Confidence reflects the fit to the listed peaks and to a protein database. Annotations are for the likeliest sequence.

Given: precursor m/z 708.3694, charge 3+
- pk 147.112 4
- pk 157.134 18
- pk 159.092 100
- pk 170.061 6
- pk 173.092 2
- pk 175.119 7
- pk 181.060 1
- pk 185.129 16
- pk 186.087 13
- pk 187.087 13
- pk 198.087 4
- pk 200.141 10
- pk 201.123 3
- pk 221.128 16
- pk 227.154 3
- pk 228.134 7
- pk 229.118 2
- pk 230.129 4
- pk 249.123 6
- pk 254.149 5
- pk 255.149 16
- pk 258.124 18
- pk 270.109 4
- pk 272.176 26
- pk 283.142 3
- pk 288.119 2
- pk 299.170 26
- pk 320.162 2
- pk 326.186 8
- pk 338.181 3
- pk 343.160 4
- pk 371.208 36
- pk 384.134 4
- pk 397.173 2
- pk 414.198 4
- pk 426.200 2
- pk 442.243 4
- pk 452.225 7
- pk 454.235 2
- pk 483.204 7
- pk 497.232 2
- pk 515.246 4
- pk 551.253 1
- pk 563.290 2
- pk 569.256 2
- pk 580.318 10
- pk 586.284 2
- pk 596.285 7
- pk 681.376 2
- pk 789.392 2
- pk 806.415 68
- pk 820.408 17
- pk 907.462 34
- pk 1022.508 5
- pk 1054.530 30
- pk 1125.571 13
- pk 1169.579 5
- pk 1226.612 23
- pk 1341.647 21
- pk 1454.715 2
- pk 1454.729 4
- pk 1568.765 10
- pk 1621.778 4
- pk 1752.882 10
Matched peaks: y1 175.119, y2 338.181, y3 452.225, y4 580.318, y6 806.415, y7 907.462, y7 2+ 454.235, y8 1054.530, y9 1125.571, y9 2+ 563.290, y10 1226.612, y11 1341.647, y12 1454.729, y13 1568.765, y14 2+ 820.408, y15 1752.882, b2 185.129, b3 371.208, y6-NH3 789.392, y14-H2O 1621.778, a2 157.134, int. TA 173.092, int. AN 186.087, int. NL-CO 200.141, int. LD-CO 201.123, int. FT-CO 221.128, int. NL 228.134, int. LD 229.118, int. AW-CO 230.129, int. FT 249.123, int. AW 258.124, int. DTA-H2O 270.109, int. DTA 288.119, int. LAN 299.170, int. TAF 320.162, int. NLD 343.160, int. ANLD 414.198, int. AWLA 442.243, Imm-W 159.092
Best match: IAWLANLDTAFTPEKNYR
Certainty: 99%
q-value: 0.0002; Protein match: Pyruvate kinase (BJF96_g1219, A0A2J8CF38); Position in protein: 15-32; Measured neutral mass: 2122.086 Da; Order taken from the database: I1-A2, P13-E14

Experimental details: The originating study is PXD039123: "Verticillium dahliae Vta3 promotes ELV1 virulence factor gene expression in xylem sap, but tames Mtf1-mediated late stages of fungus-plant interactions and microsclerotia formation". Origin (species): Verticillium dahliae JR2. Recorded for this sample: strain: JR2; material: mycelium; medium: potato dextrose medium; time: 5 days growth; extract: GFP-Trap pull-down eluate. Proteins were proteolysed with trypsin. The peptides were measured on Q Exactive HF. Where isotope peaks gave a fragment's charge, it was converted to its singly charged m/z.